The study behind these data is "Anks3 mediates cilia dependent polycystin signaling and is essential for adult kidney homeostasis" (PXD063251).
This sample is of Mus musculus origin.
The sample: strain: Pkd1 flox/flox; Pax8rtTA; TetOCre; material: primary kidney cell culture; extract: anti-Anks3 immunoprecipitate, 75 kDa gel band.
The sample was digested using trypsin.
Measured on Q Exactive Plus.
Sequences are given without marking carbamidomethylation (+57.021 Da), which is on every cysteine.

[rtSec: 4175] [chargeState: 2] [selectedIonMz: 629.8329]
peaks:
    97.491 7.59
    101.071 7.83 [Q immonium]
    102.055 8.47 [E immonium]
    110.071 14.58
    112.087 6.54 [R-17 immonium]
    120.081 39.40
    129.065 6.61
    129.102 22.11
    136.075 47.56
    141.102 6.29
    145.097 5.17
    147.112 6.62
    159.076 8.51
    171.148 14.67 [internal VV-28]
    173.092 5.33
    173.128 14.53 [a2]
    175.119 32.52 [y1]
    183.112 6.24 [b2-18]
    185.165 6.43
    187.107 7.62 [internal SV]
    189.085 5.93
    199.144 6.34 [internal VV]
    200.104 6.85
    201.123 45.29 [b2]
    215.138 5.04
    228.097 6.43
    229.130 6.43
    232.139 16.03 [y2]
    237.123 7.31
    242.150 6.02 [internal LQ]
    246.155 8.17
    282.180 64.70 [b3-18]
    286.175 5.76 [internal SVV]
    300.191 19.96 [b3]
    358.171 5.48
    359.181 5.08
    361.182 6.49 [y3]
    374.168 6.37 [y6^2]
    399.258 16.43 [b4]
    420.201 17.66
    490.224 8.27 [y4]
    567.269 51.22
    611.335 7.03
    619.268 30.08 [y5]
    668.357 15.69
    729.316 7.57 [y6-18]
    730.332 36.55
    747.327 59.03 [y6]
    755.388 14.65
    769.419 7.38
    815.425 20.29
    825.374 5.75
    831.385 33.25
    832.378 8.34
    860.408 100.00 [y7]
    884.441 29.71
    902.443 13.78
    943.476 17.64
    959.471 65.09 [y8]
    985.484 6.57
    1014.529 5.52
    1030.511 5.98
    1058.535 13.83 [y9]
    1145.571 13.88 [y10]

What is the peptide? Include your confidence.
- LSVVLQEEEGR 0.99

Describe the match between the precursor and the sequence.
The computed m/z is 629.8355; the error is therefore -4.2 ppm.

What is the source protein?
Myotubularin-related protein 10 (Mtmr10, Q7TPM9), residues 393 to 403.

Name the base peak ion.
What appears at m/z 860.408 is y7, namely the last 7 residues (LQEEEGR), charge 1+.